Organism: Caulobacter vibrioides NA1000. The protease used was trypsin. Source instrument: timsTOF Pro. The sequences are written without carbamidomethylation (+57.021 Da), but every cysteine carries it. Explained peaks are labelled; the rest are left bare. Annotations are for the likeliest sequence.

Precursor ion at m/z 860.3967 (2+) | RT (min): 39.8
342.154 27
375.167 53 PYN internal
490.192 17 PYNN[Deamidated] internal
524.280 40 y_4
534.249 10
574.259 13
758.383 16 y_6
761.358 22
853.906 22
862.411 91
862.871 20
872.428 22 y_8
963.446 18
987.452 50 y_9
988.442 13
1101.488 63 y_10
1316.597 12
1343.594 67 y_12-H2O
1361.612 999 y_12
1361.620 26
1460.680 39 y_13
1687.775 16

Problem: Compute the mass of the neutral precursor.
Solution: (m/z − 1.00728) × 2 = 1718.779 Da.

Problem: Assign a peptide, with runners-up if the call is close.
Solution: CVVPYNN[Deamidated]GGYAYVSR, 98%

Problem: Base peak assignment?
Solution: That's y_12 at m/z 1361.612, in other words the last 12 residues (PYNNGGYAYVSR), charge 1+.

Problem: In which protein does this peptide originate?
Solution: Stalk cross-band protein StpB (stpB, A0A0H3CAY8), residues 76 to 90.